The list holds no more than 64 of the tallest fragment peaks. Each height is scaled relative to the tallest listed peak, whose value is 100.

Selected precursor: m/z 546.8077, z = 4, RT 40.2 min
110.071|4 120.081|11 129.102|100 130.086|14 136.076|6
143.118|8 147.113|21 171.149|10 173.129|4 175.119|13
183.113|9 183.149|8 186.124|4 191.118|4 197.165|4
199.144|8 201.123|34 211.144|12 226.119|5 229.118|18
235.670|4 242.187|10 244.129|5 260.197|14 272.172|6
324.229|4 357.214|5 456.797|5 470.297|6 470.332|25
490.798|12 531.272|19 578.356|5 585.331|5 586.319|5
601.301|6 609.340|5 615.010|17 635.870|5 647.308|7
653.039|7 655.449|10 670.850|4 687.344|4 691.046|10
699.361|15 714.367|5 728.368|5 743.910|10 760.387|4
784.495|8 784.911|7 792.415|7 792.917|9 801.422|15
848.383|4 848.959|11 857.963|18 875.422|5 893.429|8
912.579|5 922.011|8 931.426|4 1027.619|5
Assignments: 147.11 y1, 260.20 y2, 470.33 y4, 235.67 y4^2, 655.45 y6, 784.50 y7, 912.58 y8, 456.80 y8^2, 1027.62 y9, 578.36 y10^2, 635.87 y11^2, 743.91 y13^2, 801.42 y14^2, 922.01 y16^2, 615.01 y16^3, 691.05 y18^3, 229.12 b2, 470.30 b4, 129.10 y1-H2O, 130.09 y1-NH3, 242.19 y2-H2O, 792.42 y14-H2O^2, 848.96 y15-H2O^2, 201.12 a2, 183.15 internal PL-CO, 186.12 internal GK, 211.14 internal PL, 244.13 internal DK, 324.23 internal PLL, 357.21 internal DIK, 792.92 y14-H2O^2 13C
Peptide: LDIKLDSEDKDKEGKPLLK 99%
Modified residues: none | Calculated monoisotopic mass: 2183.2049 Da | Share of listed intensity explained: 63% | Bonds covered: 15 of 18 | Taxon: Homo sapiens | Residues whose order the peaks leave open: S7-E8, G14-K15, P16-L17

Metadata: In terms of species, the sample is from Homo sapiens. The sample: clinical group: histologically normal; time: adult; material: B cells; extract: SDS-PAGE gel protein fractionation; method: gel fractionation, LTQ Orbitrap Elite; fraction: 14. Protease used: trypsin. Precursor fragmentation: HCD.